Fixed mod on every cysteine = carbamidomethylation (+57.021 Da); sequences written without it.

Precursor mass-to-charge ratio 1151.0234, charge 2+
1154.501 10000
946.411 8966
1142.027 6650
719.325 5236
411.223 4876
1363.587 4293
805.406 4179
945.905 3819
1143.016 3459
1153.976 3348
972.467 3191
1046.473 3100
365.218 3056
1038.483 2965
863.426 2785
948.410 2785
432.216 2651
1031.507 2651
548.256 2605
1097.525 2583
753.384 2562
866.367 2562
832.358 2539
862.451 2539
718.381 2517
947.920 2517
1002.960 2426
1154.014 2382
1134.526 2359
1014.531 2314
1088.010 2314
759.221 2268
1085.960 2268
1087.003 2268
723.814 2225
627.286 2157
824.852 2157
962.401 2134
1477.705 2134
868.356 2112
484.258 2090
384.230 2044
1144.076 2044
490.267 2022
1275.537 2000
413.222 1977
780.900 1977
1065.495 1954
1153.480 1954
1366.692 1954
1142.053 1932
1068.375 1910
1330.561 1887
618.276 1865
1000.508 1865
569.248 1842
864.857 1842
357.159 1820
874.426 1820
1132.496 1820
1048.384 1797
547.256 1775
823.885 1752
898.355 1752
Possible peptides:
1) EPALPLDSDSGSCPGVTAN[+0.9840]GEAR	90%
Modified residues: deamidation on N19
Molecular formula: C93H149N27O39S
Monoisotopic mass: 2300.0227 Da
Error: +4.2 ppm
Share of listed intensity explained: 21%
Cleavages seen: 7 of 22
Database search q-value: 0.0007
From protein: Rho guanine nucleotide exchange factor 2 (Arhgef2, Q60875)
Location: 683-705
Species: Mus musculus
Order taken from the database: E1-L4, P5-D9, S10-S12, P14-V16, A18-N19, G20-R23
Fragment matches: b4 (411.223); y4 (432.216); b5-18 (490.267); y6 (618.276); b7-18 (718.381); y7 (719.325); b8-18 (805.406); y19^2 (945.905); y10 (972.467); y11 (1132.496); y14 (1363.587)

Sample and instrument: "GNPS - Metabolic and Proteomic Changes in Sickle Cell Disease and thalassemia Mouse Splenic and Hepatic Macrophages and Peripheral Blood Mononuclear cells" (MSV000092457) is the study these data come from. The analysed material came from Mus musculus. The study asks how macrophage metabolism and proteome are reprogrammed in two mouse models of beta-globin disorders: Berkeley sickle cell mice (Berk-ss) and beta-thalassemia mice (Hbbth3/+). Both are compared with background C57BL6/J mice. Spleen macrophages, liver macrophages and peripheral blood mononuclear cells were profiled by metabolomics and proteomics. Conditions of this sample: material: spleen macrophages; health: beta-thalassemia; genotype: Hbbth3/+ (heterozygous beta1/beta2 globin deletion). Proteins were digested with trypsin. Spectrometer: timsTOF Pro 2.